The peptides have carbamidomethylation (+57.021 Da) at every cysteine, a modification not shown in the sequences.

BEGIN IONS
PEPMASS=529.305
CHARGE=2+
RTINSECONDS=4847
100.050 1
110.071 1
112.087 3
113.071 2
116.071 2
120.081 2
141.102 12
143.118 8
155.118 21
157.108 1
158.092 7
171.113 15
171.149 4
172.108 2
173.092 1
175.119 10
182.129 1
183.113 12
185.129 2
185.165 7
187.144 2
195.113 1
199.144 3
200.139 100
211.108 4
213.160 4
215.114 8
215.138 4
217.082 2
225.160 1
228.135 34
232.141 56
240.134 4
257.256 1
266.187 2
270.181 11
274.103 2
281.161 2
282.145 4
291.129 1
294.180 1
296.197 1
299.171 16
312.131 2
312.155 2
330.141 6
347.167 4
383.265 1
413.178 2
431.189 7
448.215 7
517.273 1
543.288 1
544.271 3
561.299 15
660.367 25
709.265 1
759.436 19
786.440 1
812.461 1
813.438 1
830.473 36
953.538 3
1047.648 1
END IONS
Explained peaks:
ion	m/z
y1 +R	175.119
y2 +G	232.141
y3 +D	347.167
y4 +T	448.215
y5 +I	561.299
y6 +V	660.367
y7 +V	759.436
y8 +A	830.473
b2 +NI	228.135
b3 +A	299.171
y1-H2O	157.108
y1-NH3	158.092
y2-NH3	215.114
y3-NH3	330.141
y4-NH3	431.189
y5-H2O	543.288
y5-NH3	544.271
y8-H2O	812.461
b2-NH3	211.108
b3-H2O	281.161
b3-NH3	282.145
a2	200.139
int. AV-CO	143.118
int. AV	171.113
int. VV-CO	171.149
int. IA	185.129
int. VI-CO	185.165
int. IT-CO	187.144
int. VV	199.144
int. VI	213.160
int. IT	215.138
int. TD	217.082
int. AVV	270.181
int. TDG	274.103
int. IAVV	383.265
immonium R-NH3	112.087
Match: NIAVVITDGR
Conf.: almost certain
Modifications: none | Elemental formula: C45H80N14O15 | Explained intensity: 83% | Protein: VWFA domain-containing protein (MGAL_10B006511, A0A8B6CSF4) | Protein positions: 143-152 | Neutral mass: 1056.595 Da

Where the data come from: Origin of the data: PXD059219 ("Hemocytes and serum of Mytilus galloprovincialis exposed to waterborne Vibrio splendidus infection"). Sample species: Mytilus galloprovincialis. Sample details: run type: fraction series; material: hemocytes; tmt mix: 5 control and 5 Vibrio splendidus infected pools; fraction: high pH fraction 2. Protease: trypsin. MS instrument: LTQ Orbitrap Elite.